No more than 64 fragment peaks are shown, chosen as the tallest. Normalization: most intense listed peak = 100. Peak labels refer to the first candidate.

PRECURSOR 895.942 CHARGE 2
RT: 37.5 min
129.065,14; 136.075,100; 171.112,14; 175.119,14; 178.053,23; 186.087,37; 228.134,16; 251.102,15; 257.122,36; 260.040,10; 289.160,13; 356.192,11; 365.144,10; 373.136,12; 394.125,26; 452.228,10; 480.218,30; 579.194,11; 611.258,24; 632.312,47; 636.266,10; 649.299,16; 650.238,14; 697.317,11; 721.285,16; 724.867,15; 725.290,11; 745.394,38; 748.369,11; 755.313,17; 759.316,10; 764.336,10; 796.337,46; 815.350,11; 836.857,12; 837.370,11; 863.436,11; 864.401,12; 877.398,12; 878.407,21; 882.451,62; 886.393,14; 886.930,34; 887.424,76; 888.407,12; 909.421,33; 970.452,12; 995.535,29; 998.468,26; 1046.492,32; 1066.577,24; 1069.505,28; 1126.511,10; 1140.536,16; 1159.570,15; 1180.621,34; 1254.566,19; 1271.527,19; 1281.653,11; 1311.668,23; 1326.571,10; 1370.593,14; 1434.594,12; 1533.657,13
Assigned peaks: 175.119 -> y1 +R, 289.160 -> y2 +N, 632.312 -> y6, 745.394 -> y7 +L, 882.451 -> y8 +H, 995.535 -> y9 +L, 1066.577 -> y10 +A, 1180.621 -> y11 +N, 1311.668 -> y12 +M, 724.867 -> y13++ +H, 228.134 -> b2 +LN, 480.218 -> b4 +S[Formyl]H, 611.258 -> b5 +M, 725.290 -> b6 +N, 796.337 -> b7 +A, 909.421 -> b8 +L, 1046.492 -> b9 +H, 1159.570 -> b10 +L, 452.228 -> a4, 886.930 -> precursor-H2O++, 887.424 -> precursor-NH3++, 171.112 -> int. LG, 186.087 -> int. NA
Leading candidate: LNS[Formyl]HMNALHLGSQANR (75%); or [Formyl]-LNSHMNALHLGSQANR (10%)
From protein: Glucose-6-phosphate 1-dehydrogenase (G6PD, P11413)
Species: Homo sapiens
Precursor neutral mass: 1789.869 Da

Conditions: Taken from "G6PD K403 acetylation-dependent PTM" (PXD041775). Sample species: Homo sapiens. Experimental condition: strain: HEK293T; material: immunoprecipitated Flag-tagged G6PD (gel band); extract: anti-Flag immunoprecipitation, in-gel tryptic digest. Proteolysis: trypsin. Tandem mass spectra were obtained on Q Exactive by means of HCD fragmentation.